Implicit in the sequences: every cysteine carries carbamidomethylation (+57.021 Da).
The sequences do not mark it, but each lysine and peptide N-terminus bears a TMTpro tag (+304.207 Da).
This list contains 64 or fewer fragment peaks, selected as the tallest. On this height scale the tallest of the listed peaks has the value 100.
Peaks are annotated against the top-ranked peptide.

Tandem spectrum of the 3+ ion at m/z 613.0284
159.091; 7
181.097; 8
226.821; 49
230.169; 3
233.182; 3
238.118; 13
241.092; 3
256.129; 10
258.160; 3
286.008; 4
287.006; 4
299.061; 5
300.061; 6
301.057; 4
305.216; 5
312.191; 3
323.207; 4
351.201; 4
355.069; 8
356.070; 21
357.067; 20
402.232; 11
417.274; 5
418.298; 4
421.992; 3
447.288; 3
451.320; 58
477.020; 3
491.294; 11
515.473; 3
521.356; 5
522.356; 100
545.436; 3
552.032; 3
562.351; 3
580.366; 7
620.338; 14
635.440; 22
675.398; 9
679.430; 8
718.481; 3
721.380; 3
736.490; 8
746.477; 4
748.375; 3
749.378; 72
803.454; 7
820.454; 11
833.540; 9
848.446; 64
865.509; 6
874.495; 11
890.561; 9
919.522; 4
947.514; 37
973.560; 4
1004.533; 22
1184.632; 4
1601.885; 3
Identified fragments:
y1 451.320
y2 522.356
y3 635.440
y4 736.490
y5 833.540
y5^2 417.274
y6 890.561
b1 491.294
b2 620.338
b3 749.378
b4 848.446
b5 947.514
b6 1004.533
y4-H2O 718.481
b8-H2O 1184.632
a3 721.380
a4 820.454
a5 919.522
int. GPT-H2O 238.118
int. GPT 256.129
int. PTI 312.191
immonium W 159.091
cleaved tag 305.216
Sequences that fit:
1) WEEVVGPTIAK	99%
Modified residues: only the fixed ones; Formula: C73[13C]14H139N15[15N]4O23; Error: -0.5 ppm; Explained intensity: 66%; Bonds covered: 10 of 10; Order not shown by the fragments: none
Probably mixed in: AALDAGAVWVEK [z=3] - b2 447.288, b4 675.398, y3 679.430, b6 803.454, y4 865.509, b7 874.495, b8 973.560

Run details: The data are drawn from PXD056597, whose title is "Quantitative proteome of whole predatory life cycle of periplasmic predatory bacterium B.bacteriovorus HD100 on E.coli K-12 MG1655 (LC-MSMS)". organism=Bdellovibrio bacteriovorus HD100. Sample details: strain: HD100 and K-12 MG1655; material: cell pellet; genotype: wild type; medium: Ca/HEPES buffer. The digesting enzyme was trypsin. Spectrometer: Orbitrap Fusion Lumos.